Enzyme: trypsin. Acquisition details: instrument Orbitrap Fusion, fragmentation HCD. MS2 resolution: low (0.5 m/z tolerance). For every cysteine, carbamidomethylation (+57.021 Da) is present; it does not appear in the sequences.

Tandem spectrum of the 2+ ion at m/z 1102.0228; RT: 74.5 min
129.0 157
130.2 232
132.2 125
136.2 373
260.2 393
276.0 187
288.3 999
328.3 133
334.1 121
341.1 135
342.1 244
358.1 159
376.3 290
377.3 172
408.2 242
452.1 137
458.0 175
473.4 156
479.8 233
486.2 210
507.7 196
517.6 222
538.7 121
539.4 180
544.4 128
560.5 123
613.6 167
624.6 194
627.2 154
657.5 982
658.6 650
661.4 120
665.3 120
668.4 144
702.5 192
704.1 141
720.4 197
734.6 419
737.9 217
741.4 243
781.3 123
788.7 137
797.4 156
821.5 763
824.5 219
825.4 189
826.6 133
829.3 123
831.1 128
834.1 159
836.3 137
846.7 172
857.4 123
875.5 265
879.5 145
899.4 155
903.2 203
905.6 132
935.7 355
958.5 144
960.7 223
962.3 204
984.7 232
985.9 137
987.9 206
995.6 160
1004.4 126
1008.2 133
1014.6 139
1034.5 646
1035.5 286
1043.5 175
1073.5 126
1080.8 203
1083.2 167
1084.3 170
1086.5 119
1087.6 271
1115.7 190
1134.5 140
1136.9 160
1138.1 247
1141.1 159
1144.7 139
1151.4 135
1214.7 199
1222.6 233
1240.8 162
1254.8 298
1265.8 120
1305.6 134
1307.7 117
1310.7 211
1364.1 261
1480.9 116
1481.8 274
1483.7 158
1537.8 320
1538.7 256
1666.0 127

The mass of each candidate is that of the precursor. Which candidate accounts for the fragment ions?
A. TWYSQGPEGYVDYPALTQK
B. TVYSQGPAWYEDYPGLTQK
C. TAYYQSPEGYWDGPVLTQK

Option A.

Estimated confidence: 0.99
What each peak is:
376.3 → y3
560.5 → y5
657.5 → y6
935.7 → y8
1034.5 → y9
1254.8 → y11
1480.9 → y13
1537.8 → y14
1666.0 → y15
288.3 → b2
130.2 → y1-NH3
260.2 → a2
136.2 → imm(Y)
1035.5 → y9+i
1538.7 → y14+i